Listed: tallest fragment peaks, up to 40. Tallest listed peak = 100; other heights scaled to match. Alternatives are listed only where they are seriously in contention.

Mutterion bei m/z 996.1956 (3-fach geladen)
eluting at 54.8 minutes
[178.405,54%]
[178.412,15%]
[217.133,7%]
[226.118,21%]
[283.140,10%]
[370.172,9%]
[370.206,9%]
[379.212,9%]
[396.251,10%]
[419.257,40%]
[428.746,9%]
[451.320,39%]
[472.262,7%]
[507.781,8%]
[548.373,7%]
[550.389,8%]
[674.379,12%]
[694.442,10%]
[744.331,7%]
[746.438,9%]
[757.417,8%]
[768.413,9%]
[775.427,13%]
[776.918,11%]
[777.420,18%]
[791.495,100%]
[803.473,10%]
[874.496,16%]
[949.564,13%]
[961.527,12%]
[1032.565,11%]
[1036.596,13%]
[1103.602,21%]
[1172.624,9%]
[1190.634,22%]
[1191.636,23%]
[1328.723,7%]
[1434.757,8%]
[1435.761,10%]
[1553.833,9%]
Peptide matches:
1. (+304.21)-NPGTTVSAASPFPQGSFSGTPGSVK(+304.21) (99%)
Mods: a TMTpro tag on the N-terminus and a TMTpro tag on K25
Chemical formula: C120[13C]14H210N30[15N]4O42
Theoretical neutral mass: 2985.5693 Da
Matched intensity: 73%
Protein's organism: Homo sapiens
Neutral mass: 2985.565 Da
Identified fragments: 451.32 (y1); 550.39 (y2); 694.44 (y4); 791.50 (y5); 396.25 (y5^2); 949.56 (y7); 1036.60 (y8); 776.92 (y13^2); 419.26 (b1); 674.38 (b4); 775.43 (b5); 874.50 (b6); 961.53 (b7); 1032.57 (b8); 1103.60 (b9); 1190.63 (b10); 1434.76 (b12); 757.42 (b5-18); 1172.62 (b10-18); 226.12 (PQ internal); 283.14 (PQG internal); 370.17 (PQGS internal); 777.42 (y13^2 iso1); 1191.64 (b10 iso1); 1435.76 (b12 iso1)

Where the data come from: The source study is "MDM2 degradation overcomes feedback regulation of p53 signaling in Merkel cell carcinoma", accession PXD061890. This sample is of Homo sapiens origin. Proteins were proteolysed with trypsin. Fragmentation was carried out by HCD, with Orbitrap Fusion Lumos as the instrument.